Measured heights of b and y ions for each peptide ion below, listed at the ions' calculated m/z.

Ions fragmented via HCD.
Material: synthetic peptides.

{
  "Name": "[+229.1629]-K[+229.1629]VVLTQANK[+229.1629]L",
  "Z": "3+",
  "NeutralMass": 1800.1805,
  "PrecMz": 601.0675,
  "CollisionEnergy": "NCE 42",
  "msms": [[294.218, 39, "b1(2+)"], [343.752, 63, "b2(2+)"], [393.286, 100, "b3(2+)"], [449.828, 49, "b4(2+)"], [489.360, 17, "y2"], [500.352, 23, "b5(2+)"], [564.381, 26, "b6(2+)"], [587.428, 17, "b1"], [599.900, 12, "b7(2+)"], [603.403, 28, "y3"], [656.921, 5, "b8(2+)"], [674.440, 36, "y4"], [686.497, 14, "b2"], [785.565, 12, "b3"], [802.498, 15, "y5"], [898.649, 10, "b4"], [903.546, 21, "y6"], [999.697, 5, "b5"], [1016.630, 13, "y7"], [1115.699, 5, "y8"], [1127.755, 3, "b6"], [1214.767, 3, "y9"], [1312.835, 2, "b8"]]
}

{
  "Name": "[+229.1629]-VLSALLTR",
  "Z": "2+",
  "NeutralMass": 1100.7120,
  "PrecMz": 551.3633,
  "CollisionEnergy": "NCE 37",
  "msms": [[175.119, 76, "y1"], [276.167, 8, "y2"], [329.239, 52, "b1"], [389.251, 4, "y3"], [442.323, 20, "b2"], [502.335, 6, "y4"], [529.355, 39, "b3"], [573.372, 9, "y5"], [600.392, 80, "b4"], [660.404, 29, "y6"], [713.476, 100, "b5"], [773.488, 61, "y7"], [826.560, 35, "b6"], [927.608, 15, "b7"]]
}

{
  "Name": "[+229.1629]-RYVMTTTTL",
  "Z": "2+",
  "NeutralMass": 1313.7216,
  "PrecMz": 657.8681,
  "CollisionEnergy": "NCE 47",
  "msms": [[132.102, 73, "y1"], [233.150, 82, "y2"], [386.271, 100, "b1"], [390.225, 69, "b4(2+)"], [440.749, 41, "b5(2+)"], [491.273, 13, "b6(2+)"], [549.335, 34, "b2"], [648.403, 48, "b3"], [779.444, 34, "b4"], [880.491, 17, "b5"], [981.539, 8, "b6"]]
}

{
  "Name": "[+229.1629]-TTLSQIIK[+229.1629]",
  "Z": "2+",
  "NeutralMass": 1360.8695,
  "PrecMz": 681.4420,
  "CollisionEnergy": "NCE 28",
  "msms": [[331.218, 48, "b1"], [376.276, 100, "y1"], [432.266, 36, "b2"], [489.360, 66, "y2"], [545.350, 46, "b3"], [602.444, 34, "y3"], [632.382, 32, "b4"], [730.502, 27, "y4"], [760.440, 48, "b5"], [817.534, 67, "y5"], [873.524, 52, "b6"], [930.619, 22, "y6"], [986.608, 44, "b7"], [1031.666, 43, "y7"]]
}